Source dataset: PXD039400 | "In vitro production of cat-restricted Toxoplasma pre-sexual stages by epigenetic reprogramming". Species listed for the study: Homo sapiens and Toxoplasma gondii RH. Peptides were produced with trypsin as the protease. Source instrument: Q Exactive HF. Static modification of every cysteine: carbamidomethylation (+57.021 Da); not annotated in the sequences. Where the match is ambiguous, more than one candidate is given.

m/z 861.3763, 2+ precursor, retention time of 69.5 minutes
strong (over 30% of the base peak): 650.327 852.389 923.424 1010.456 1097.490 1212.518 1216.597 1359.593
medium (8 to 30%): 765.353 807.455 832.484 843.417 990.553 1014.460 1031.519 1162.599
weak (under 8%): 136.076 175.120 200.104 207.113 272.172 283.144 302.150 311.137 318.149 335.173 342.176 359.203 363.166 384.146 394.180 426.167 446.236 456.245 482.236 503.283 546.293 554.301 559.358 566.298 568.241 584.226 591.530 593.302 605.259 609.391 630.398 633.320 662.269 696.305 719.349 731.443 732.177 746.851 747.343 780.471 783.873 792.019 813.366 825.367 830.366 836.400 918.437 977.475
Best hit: GAAYFDSSASN[+0.9840]GFSPSR 99%
Modifications: deamidation on N11 | Calculated mass: 1720.7329 Da | Explained intensity: 67% | Bonds covered: 13 of 16 | Source protein: Uncharacterized protein (BN1205_027560, B6KRG4) | Precursor neutral mass: 1720.738 Da | Stretches of unproven order: G1-A3, P15-S16
Explained peaks: 175.120 y1, 359.203 y3, 446.236 y4, 593.302 y5, 650.327 y6, 765.353 y7, 852.389 y8, 923.424 y9, 1010.456 y10, 1097.490 y11, 1212.518 y12, 1359.593 y13, 200.104 b3, 363.166 b4, 342.176 y3-NH3, 747.343 y7-H2O, 335.173 a4, 283.144 internal YF-CO, 311.137 internal YF, 426.167 internal YFD, 136.076 immonium Y